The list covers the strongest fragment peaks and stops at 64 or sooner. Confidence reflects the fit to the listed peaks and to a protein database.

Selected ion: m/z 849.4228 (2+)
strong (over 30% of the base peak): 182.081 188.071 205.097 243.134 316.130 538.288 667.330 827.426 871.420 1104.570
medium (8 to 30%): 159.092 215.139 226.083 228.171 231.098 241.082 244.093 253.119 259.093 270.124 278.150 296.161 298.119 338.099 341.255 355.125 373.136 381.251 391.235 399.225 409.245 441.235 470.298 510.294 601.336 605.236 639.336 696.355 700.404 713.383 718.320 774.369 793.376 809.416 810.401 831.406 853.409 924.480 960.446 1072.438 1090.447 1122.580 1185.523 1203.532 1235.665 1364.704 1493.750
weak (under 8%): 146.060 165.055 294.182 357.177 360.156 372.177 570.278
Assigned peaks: y1 +W 205.097 | y6 774.369 | y7 +P 871.420 | b2 +VK 228.171 | b3 +I 341.255 | b4 +E 470.298 | b6 +NE 713.383 | b7 +N 827.426 | b8 +P 924.480 | b10 +PT 1122.580 | b11 +I 1235.665 | b12 +E 1364.704 | b13 +E 1493.750 | y2-H2O 316.130 | y7-H2O 853.409 | b6-NH3 696.355 | b7-H2O 809.416 | b7-NH3 810.401 | b10-H2O 1104.570 | int(TI) 215.139 | int(EN-H2O) 226.083 | int(EE-CO) 231.098 | int(EE-H2O) 241.082 | int(IE) 243.134 | int(EN) 244.093 | int(EE) 259.093 | int(PPT-H2O) 278.150 | int(PPT) 296.161 | int(ENE-H2O) 355.125 | int(IEN) 357.177 | int(IEE) 372.177 | int(ENE) 373.136 | int(PPTI) 409.245 | int(PTIE) 441.235 | int(PPTIE) 538.288 | int(PTIEE) 570.278 | int(PPTIEE) 667.330 | imm. W 159.092
Peptide: VKIENENPPTIEEW, probability 0.99
Mods: none
Elemental formula: C76H116N18O26
Mass error: +0.1 ppm
Intensity explained: 69%
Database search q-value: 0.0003
Protein match: Prolyl 4-hydroxylase subunit alpha-2 (phy-2, Q20065)
Protein's organism: Caenorhabditis elegans
Precursor neutral mass: 1696.831 Da
Residues the ladder does not order: V1-K2, N5-E6, P9-T10

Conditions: The material is from Caenorhabditis elegans. Experimental condition: strain: syp-4::ha(ie29); gfp::cosa-1(meIs8); genotype: HA-tagged SYP-4, GFP-tagged COSA-1; material: meiotic nuclei from germline; time: young adult (48 hours after L1); medium: peptone-enriched nematode growth medium with E. coli OP50; treatment: bait: anti-HA antibody (SYP-4::HA); extract: anti-HA immunoprecipitation, in-gel digestion. The proteins were cleaved with chymotrypsin.